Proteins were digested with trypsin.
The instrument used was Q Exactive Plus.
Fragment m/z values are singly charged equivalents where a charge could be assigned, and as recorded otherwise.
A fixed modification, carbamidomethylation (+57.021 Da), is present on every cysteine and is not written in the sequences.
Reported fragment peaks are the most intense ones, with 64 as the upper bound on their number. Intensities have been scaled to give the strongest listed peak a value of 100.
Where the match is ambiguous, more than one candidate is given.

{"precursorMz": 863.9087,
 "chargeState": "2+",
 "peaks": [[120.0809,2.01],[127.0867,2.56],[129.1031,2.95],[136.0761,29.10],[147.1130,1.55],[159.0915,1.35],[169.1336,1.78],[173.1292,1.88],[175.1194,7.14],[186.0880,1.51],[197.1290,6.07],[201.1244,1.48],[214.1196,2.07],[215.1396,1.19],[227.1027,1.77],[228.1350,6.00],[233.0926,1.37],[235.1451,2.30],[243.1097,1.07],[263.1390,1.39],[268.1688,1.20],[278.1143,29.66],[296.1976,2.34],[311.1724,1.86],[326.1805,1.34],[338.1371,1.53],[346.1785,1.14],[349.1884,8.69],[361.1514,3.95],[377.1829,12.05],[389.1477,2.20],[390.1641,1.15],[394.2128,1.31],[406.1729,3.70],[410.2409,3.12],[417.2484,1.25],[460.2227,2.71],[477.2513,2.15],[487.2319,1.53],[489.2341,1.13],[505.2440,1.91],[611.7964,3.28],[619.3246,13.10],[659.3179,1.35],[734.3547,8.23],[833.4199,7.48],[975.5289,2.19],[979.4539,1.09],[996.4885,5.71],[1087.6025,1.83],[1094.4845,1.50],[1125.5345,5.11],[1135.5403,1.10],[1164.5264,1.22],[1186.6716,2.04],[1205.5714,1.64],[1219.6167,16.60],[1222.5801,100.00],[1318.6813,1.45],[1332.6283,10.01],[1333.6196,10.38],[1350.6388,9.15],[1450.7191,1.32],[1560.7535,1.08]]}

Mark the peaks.
175.1194 -> y1 +R; 417.2484 -> y3 +LE; 619.3246 -> y5 +AM; 734.3547 -> y6 +D; 833.4199 -> y7 +V; 996.4885 -> y8 +Y; 1125.5345 -> y9 +E; 1222.5801 -> y10 +P; 611.7964 -> y10²⁺; 1350.6388 -> y11 +Q; 278.1143 -> b3 +GGY; 377.1829 -> b4 +V; 505.2440 -> b5 +Q; 979.4539 -> y8-NH3; 1332.6283 -> y11-H2O; 1333.6196 -> y11-NH3; 487.2319 -> b5-H2O; 349.1884 -> a4; 227.1027 -> PE internal; 228.1350 -> VQ internal; 235.1451 -> YV-CO internal; 263.1390 -> YV internal; 390.1641 -> PEY internal; 489.2341 -> PEYV internal; 136.0761 -> imm Y

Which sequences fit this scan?
GGYVQPEYVDAMLER
Match confidence: confident, 99%

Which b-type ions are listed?
b3, b4 and b5.